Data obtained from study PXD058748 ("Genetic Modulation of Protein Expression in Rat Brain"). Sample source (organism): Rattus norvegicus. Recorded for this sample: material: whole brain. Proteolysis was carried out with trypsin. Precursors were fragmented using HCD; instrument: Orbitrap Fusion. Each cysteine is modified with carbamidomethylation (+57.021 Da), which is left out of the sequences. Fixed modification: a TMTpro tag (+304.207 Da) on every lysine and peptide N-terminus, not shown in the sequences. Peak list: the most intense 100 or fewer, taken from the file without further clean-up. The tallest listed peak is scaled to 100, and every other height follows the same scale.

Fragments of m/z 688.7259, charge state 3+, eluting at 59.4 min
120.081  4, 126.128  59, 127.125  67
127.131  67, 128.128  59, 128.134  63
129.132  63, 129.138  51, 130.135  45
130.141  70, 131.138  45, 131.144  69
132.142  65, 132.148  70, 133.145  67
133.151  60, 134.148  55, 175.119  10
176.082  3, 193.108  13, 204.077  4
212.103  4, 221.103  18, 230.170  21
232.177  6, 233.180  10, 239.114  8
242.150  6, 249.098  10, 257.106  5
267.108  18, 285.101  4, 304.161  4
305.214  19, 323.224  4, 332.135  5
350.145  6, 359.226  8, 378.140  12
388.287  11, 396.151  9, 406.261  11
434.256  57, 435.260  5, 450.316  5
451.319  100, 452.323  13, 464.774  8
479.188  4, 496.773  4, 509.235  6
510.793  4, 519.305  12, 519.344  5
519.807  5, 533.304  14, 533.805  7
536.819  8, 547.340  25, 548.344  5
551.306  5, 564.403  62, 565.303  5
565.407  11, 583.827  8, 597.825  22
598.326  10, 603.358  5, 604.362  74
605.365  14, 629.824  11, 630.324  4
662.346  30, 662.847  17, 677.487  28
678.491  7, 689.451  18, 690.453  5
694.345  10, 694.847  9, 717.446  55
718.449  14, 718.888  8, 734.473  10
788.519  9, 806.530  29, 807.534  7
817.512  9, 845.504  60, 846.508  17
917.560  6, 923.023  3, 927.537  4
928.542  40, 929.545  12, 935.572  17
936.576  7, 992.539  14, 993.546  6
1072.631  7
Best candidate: EIGLQM[+15.9949]HEELLK (prob. 99%)
Mods: oxidation on M6; Calculated monoisotopic mass: 2063.1582 Da; Intensity explained: 86%; Bonds covered: 11 of 11; Protein: SLIT-ROBO Rho GTPase activating protein 3 (Srgap3, A0A8I6GHT9); Residues the ladder does not order: none
Explained peaks:
451.319 → y1+
564.403 → y2+
677.487 → y3+
806.530 → y4+
935.572 → y5+
1072.631 → y6+
536.819 → y6++
434.256 → b1+
547.340 → b2+
604.362 → b3+
717.446 → b4+
845.504 → b5+
992.539 → b6+
565.303 → b7++
629.824 → b8++
694.345 → b9++
788.519 → y4-H2O+
917.560 → y5-H2O+
928.542 → b6-CH4SO+
406.261 → a1+
519.344 → a2+
689.451 → a4+
817.512 → a5+
239.114 → internal HE-CO
242.150 → internal LQ
249.098 → internal HE-H2O
257.106 → internal M[+15.9949]H-CO
267.108 → internal HE
285.101 → internal M[+15.9949]H
378.140 → internal HEE-H2O
396.151 → internal HEE
509.235 → internal HEEL
305.214 → cleaved tag
126.128 → tag reporter
127.125 → tag reporter
127.131 → tag reporter
128.128 → tag reporter
128.134 → tag reporter
129.132 → tag reporter
129.138 → tag reporter
130.135 → tag reporter
130.141 → tag reporter
131.138 → tag reporter
131.144 → tag reporter
132.142 → tag reporter
132.148 → tag reporter
133.145 → tag reporter
133.151 → tag reporter
134.148 → tag reporter
435.260 → b1+ isotope
452.323 → y1+ isotope
548.344 → b2+ isotope
565.407 → y2+ isotope
605.365 → b3+ isotope
630.324 → b8++ isotope
678.491 → y3+ isotope
690.453 → a4+ isotope
694.847 → b9++ isotope
718.449 → b4+ isotope
807.534 → y4+ isotope
846.508 → b5+ isotope
929.545 → b6-CH4SO+ isotope
936.576 → y5+ isotope
993.546 → b6+ isotope